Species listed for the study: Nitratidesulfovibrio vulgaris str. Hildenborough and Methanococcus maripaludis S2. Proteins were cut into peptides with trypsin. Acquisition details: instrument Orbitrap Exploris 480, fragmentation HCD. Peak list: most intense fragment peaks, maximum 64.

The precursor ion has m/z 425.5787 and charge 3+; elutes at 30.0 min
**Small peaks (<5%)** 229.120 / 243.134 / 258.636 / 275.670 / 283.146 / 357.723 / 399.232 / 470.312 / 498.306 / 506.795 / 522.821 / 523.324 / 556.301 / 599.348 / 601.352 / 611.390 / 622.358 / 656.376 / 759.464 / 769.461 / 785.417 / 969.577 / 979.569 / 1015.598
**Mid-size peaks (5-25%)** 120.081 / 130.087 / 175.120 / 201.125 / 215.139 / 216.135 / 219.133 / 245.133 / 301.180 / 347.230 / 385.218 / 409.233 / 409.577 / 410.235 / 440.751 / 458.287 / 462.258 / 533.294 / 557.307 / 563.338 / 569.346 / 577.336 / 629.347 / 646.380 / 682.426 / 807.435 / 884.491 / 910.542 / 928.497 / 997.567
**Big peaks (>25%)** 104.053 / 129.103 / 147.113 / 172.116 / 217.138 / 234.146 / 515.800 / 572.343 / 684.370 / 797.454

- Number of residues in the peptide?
  Residue count: 11.

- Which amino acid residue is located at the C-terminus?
  That is lysine (K).

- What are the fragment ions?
  104.053 [immonium M] | 129.103 [y1-H2O] | 130.087 [y1-NH3] | 147.113 [y1] | 201.125 [int LS] | 216.135 [y2-H2O] | 217.138 [a2] | 229.120 [int ID] | 234.146 [y2] | 245.133 [b2] | 258.636 [b4^2+] | 347.230 [y3] | 385.218 [int IDR] | 458.287 [y8^2+] | 462.258 [y4] | 498.306 [int IDRI] | 506.795 [y9-H2O^2+] | 515.800 [y9^2+] | 533.294 [y5] | 556.301 [b10-NH3^2+] | 563.338 [y10-H2O^2+] | 572.343 [y10^2+] | 601.352 [a5] | 629.347 [b5] | 646.380 [y6] | 759.464 [y7] | 928.497 [b8]

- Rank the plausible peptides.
  MIDRILADLSK [confident, 99%]

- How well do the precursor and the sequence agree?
  Calc. m/z 425.5761, error +6.2 ppm.

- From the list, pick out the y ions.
  y1, y2, y3, y4, y5, y6, y7, y8, y9 and y10.

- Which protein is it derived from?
  Roadblock/LAMTOR2 domain-containing protein (MMP1714, Q6LWJ5, Methanococcus maripaludis), residues 1 to 11.